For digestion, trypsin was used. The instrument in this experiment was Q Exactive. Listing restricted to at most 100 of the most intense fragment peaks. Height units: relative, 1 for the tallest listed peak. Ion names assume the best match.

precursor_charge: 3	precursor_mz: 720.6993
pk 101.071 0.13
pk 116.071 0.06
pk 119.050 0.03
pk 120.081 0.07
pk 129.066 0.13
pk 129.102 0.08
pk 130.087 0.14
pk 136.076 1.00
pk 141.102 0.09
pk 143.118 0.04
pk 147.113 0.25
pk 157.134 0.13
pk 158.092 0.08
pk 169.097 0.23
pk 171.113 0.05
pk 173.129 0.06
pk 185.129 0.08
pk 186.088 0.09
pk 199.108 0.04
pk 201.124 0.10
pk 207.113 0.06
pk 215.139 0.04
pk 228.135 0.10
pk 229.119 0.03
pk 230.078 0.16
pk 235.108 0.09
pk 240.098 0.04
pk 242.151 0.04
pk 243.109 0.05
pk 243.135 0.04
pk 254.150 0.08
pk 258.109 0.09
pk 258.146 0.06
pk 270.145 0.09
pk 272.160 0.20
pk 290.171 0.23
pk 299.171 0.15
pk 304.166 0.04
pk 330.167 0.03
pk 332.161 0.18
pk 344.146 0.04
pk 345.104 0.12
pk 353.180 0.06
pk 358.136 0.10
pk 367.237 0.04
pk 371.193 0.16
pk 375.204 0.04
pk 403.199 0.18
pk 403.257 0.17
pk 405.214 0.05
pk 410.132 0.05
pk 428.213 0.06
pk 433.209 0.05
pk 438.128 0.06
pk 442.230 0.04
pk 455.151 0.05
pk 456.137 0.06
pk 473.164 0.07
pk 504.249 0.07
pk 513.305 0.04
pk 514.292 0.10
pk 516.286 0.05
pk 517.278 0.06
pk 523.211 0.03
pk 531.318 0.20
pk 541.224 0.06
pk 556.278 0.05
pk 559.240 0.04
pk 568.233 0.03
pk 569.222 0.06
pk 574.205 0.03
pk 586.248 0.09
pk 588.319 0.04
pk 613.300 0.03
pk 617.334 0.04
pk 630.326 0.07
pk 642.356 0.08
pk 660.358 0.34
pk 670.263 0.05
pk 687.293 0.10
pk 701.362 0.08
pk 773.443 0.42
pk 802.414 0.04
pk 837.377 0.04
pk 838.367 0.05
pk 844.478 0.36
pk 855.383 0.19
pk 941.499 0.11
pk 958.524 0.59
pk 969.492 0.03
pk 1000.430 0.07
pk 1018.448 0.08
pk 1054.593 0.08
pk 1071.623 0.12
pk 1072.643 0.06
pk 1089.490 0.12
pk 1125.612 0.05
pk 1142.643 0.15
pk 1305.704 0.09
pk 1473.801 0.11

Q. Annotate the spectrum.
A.
147.113  y1 +K
290.171  y2 +E[+14.0157]
403.257  y3 +I
531.318  y4 +Q
660.358  y5 +E
773.443  y6 +L
844.478  y7 +A
958.524  y8 +N
1142.643  y10 +AL
1305.704  y11 +Y
1473.801  y13 +PA
129.066  b2 +GA
243.109  b3 +N
358.136  b4 +D
473.164  b5 +D
586.248  b6 +I
687.293  b7 +T
855.383  b9 +PA
1018.448  b10 +Y
1089.490  b11 +A
129.102  y1-H2O
130.087  y1-NH3
272.160  y2-H2O
513.305  y4-H2O
514.292  y4-NH3
941.499  y8-NH3
1125.612  y10-NH3
455.151  b5-H2O
456.137  b5-NH3
568.233  b6-H2O
569.222  b6-NH3
670.263  b7-NH3
837.377  b9-H2O
838.367  b9-NH3
1000.430  b10-H2O
101.071  a2
141.102  internal-PA-CO
157.134  internal-AL-CO
158.092  internal-AN-CO
169.097  internal-PA
171.113  internal-TP-CO
185.129  internal-AL
186.088  internal-AN
199.108  internal-TP
201.124  internal-DI-CO
207.113  internal-AY-CO
215.139  internal-IT
228.135  internal-LN
229.119  internal-DI
230.078  internal-ND
235.108  internal-AY
240.098  internal-EQ-H2O
242.151  internal-QI
243.135  internal-LE
258.109  internal-EQ
270.145  internal-TPA
299.171  internal-ALN
330.167  internal-DIT
332.161  internal-PAY
344.146  internal-DDI
345.104  internal-NDD
353.180  internal-LEQ-H2O
371.193  internal-LEQ
403.199  internal-PAYA
428.213  internal-NALE
433.209  internal-TPAY
442.230  internal-ALEQ
516.286  internal-PAYAL
630.326  internal-PAYALN
136.076  imm Y

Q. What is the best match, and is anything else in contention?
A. GANDDITPAYALNALEQIE[+14.0157]K (confidence 90%)

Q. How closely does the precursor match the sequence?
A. Since the calculated m/z is 720.6988, the error works out to +0.7 ppm.